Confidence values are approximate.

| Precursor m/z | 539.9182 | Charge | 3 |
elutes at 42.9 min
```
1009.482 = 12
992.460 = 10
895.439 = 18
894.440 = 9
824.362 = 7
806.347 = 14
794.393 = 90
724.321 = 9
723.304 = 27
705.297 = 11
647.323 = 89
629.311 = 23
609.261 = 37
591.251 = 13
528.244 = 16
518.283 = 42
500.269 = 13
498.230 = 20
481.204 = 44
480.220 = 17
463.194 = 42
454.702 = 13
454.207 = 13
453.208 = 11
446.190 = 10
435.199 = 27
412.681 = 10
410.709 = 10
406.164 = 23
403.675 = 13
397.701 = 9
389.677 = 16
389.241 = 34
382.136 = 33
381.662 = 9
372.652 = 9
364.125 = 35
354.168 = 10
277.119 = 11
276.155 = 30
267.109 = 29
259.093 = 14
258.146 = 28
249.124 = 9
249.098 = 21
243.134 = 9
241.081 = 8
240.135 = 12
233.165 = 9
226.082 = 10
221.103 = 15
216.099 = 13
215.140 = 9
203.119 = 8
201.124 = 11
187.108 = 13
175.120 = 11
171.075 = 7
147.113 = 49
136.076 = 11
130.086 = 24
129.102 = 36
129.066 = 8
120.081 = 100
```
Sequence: EHDVQNTFEEIEK (99%)
Calculated monoisotopic mass: 1616.7318 Da | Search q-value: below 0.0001 | Measured neutral mass: 1616.733 Da | Residues whose order the peaks leave open: E1-H2
Fragment assignments:
```
1009.482 = 12 = y8
992.460 = 10 = y8-NH3
895.439 = 18 = y7
894.440 = 9 = none
824.362 = 7 = b7
806.347 = 14 = b7-H2O
794.393 = 90 = y6
724.321 = 9 = none
723.304 = 27 = b6
705.297 = 11 = b6-H2O
647.323 = 89 = y5
629.311 = 23 = y5-H2O
609.261 = 37 = b5
591.251 = 13 = b5-H2O
528.244 = 16 = none
518.283 = 42 = y4
500.269 = 13 = y4-H2O
498.230 = 20 = none
481.204 = 44 = b4
480.220 = 17 = internal-HDVQ
463.194 = 42 = b4-H2O
454.702 = 13 = none
454.207 = 13 = none
453.208 = 11 = a4
446.190 = 10 = none
435.199 = 27 = none
412.681 = 10 = b7++
410.709 = 10 = none
406.164 = 23 = internal-FEE
403.675 = 13 = b7-H2O++
397.701 = 9 = y6++
389.677 = 16 = none
389.241 = 34 = y3
382.136 = 33 = b3
381.662 = 9 = none
372.652 = 9 = none
364.125 = 35 = b3-H2O
354.168 = 10 = none
277.119 = 11 = internal-FE
276.155 = 30 = y2
267.109 = 29 = b2
259.093 = 14 = internal-EE
258.146 = 28 = y2-H2O
249.124 = 9 = internal-TF
249.098 = 21 = b2-H2O
243.134 = 9 = internal-EI
241.081 = 8 = internal-EE-H2O
240.135 = 12 = none
233.165 = 9 = none
226.082 = 10 = none
221.103 = 15 = none
216.099 = 13 = internal-NT
215.140 = 9 = internal-EI-CO
203.119 = 8 = none
201.124 = 11 = none
187.108 = 13 = none
175.120 = 11 = none
171.075 = 7 = none
147.113 = 49 = y1
136.076 = 11 = none
130.086 = 24 = y1-NH3
129.102 = 36 = y1-H2O
129.066 = 8 = none
120.081 = 100 = immonium F
```

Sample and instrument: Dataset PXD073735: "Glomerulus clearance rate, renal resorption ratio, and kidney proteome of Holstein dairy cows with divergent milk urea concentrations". This one is from Bos taurus. Recorded for this sample: strain: German Holstein; material: kidney cortex and medulla; medium: total mixed ration, 15% crude protein. Enzyme: trypsin. Acquisition was done on Q Exactive HF.